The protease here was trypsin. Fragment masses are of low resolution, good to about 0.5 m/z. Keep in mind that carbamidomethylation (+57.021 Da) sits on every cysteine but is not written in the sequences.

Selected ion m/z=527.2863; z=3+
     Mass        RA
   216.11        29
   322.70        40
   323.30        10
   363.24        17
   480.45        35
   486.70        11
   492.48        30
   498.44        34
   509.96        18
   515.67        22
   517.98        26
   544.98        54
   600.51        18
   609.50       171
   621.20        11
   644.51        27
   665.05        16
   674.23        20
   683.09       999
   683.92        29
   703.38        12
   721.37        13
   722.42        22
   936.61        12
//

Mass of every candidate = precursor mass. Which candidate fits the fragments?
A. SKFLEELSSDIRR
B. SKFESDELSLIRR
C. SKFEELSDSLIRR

C (SKFEELSDSLIRR). The b and y ion matches total 6 for A, 10 for B and 12 for C.

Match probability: 99%
Fragment assignments: 216.11 b2+, 322.70 y5++, 480.45 y8++, 498.44 y12+++, 544.98 y9++, 609.50 y10++, 644.51 y5+, 683.09 y11++